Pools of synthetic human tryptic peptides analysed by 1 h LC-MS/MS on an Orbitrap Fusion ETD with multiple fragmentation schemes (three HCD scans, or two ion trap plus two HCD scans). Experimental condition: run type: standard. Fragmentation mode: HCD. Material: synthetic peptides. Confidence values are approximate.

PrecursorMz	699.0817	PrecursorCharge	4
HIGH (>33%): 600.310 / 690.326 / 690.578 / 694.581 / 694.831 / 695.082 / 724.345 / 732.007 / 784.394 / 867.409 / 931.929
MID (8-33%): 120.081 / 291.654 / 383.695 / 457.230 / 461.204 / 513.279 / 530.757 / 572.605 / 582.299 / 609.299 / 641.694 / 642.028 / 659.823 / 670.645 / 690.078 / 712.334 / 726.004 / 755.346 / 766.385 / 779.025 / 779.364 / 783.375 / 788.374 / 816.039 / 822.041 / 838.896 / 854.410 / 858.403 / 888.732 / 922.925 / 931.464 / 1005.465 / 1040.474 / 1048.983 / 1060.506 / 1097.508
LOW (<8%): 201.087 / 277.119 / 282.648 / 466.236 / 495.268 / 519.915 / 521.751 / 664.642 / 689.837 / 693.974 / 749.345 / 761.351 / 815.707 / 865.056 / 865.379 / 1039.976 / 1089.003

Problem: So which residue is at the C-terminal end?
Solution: The residue is arginine (R).

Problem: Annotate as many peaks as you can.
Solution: {"F immonium": 120.08, "int. FE": 277.12, "b6-H2O++": 291.65, "b8-H2O++": 383.70, "b9-H2O++": 457.23, "int. PSFE": 461.20, "b9++": 466.24, "b5-H2O": 495.27, "b5": 513.28, "b10-H2O++": 521.75, "b10++": 530.76, "b6-H2O": 582.30, "b6": 600.31, "y10++": 609.30, "y11++": 659.82, "y17+++": 670.65, "parent-H2O++++": 694.58, "parent-NH3++++": 694.83, "parent-NH3++++ 13C": 695.08, "y12++": 724.35, "y19+++": 732.01, "b8-H2O": 766.39, "y13-H2O++": 779.36, "y6": 783.38, "b8": 784.39, "y13++": 788.37, "y14++": 838.90, "y7": 854.41, "y15-H2O++": 858.40, "y15++": 867.41, "y16-H2O++": 922.93, "b9": 931.46, "y16++": 931.93, "y17++": 1005.47, "y18-H2O++": 1039.98, "y18-NH3++": 1040.47, "y18++": 1048.98, "b10": 1060.51, "y19-NH3++": 1089.00, "y19++": 1097.51}

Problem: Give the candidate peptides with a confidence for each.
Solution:
  RAPSTSPSFEGTQETYTVAHEENVR - 99%

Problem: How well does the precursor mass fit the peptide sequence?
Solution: Using the theoretical m/z of 699.0823, one obtains an error of -0.9 ppm.

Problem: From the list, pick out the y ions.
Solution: y6, y7, y10, y11, y12, y13, y14, y15, y16, y17, y18 and y19.